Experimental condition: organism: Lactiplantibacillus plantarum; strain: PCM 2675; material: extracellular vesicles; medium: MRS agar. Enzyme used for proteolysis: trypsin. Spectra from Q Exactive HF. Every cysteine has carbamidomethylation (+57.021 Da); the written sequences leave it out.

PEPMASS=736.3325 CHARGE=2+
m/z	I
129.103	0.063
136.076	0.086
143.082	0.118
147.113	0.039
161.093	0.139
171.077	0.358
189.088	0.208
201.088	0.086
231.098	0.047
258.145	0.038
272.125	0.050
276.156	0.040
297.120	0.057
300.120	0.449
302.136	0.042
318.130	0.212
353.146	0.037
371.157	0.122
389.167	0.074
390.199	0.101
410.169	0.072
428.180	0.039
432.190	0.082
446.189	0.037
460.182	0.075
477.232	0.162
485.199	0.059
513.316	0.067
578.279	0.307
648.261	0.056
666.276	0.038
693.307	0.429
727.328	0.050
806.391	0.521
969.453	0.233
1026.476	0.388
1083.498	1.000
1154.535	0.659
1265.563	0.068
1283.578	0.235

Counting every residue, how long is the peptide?
A total of 14 residues.

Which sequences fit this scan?
1. STEAGGYLDTSNEK (prob. 99%)

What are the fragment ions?
y10 = 1083.50; y11 = 1154.54; y7 = 806.39; b3-18 = 300.12; y6 = 693.31; y9 = 1026.48; b2-18 = 171.08; y5 = 578.28; y12 = 1283.58; y8 = 969.45; b3 = 318.13; b2 = 189.09; y4 = 477.23; a2 = 161.09; b4-18 = 371.16; y3 = 390.20; internal-EA = 201.09; immonium Y = 136.08; b4 = 389.17; y12-18 = 1265.56; y1-18 = 129.10; b6-18 = 485.20; b7-18 = 648.26; p-18^2 = 727.33; internal-TE = 231.10; internal-TEA = 302.14; y2 = 276.16; y1 = 147.11; b5-18 = 428.18; y2-18 = 258.15; b7 = 666.28; b5 = 446.19

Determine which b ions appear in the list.
b2, b3, b4, b5 and b7.

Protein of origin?
Multimodular transpeptidase-transglycosylase (mrcA, A0A0G9FBS7, Lactiplantibacillus plantarum), residues 614 to 627; it is shared, with other genes numbering 2.